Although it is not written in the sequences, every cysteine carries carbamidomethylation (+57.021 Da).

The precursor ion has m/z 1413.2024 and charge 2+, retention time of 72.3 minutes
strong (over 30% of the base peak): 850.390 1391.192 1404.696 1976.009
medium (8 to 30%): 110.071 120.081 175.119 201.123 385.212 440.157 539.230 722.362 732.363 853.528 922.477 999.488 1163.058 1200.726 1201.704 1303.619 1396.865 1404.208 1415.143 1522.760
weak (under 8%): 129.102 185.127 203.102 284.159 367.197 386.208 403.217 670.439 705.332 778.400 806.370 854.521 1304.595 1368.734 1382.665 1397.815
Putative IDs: {"TTVTVPNDGGPIEAVSTIETVPYWTR with a sodium ion in place of a proton (+21.982 Da); the site is not settled": "40%", "anything else": "60%"}
Measured neutral mass: 2824.390 Da
Assignments: 175.119: y1 | 201.123: int. TV | 203.102: b2 | 284.159: b3-H2O | 385.212: b4-H2O | 403.217: b4 | 705.332: y5-NH3 | 722.362: y5 | 850.390: b8 | 922.477: y7 | 1303.619: b13 | 1404.208: prec-H2O++ | 1404.696: prec-NH3++ | 1976.009: y18

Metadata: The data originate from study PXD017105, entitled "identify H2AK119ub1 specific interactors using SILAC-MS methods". The biological material was derived from Homo sapiens. Experimental condition: strain: HEK293T; material: nuclear extract pull-down; extract: mononucleosome pull-down, in-gel digest; bait: H2AK119ub1 mononucleosome and unmodified H2A mononucleosome mixed. The protein sample was treated with trypsin for digestion. MS/MS on Q Exactive, fragmentation by HCD.